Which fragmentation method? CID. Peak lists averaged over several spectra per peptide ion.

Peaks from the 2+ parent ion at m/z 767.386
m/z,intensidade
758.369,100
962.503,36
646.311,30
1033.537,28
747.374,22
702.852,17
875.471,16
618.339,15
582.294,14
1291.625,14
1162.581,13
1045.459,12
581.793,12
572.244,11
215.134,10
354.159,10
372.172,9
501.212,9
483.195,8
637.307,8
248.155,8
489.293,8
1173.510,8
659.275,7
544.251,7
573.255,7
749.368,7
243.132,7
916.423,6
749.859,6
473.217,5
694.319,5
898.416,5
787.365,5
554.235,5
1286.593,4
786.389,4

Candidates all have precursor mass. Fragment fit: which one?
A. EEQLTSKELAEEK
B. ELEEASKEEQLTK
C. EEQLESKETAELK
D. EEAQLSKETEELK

Select B (ELEEASKEEQLTK). Match counts for b and y ions: 3 for A, 23 for B, 3 for C and 4 for D.

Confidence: 99%
Peak identities: 758.369 is prec-H2O++ | 962.503 is y8 | 646.311 is y11++ | 1033.537 is y9 | 747.374 is y6 | 702.852 is y12++ | 875.471 is y7 | 618.339 is y5 | 582.294 is y10++ isotope | 1291.625 is y11 | 1162.581 is y10 | 1045.459 is b9 | 581.793 is y10++ | 572.244 is b5 | 215.134 is a2 | 354.159 is b3-H2O | 372.172 is b3 | 501.212 is b4 | 483.195 is b4-H2O | 637.307 is y11-H2O++ | 248.155 is y2 | 489.293 is y4 | 1173.510 is b10 | 659.275 is b6 | 544.251 is a5 | 573.255 is b5 isotope | 243.132 is b2 | 916.423 is b8 | 473.217 is a4 | 694.319 is b12++ | 898.416 is b8-H2O | 787.365 is b7 | 554.235 is b5-H2O | 1286.593 is b11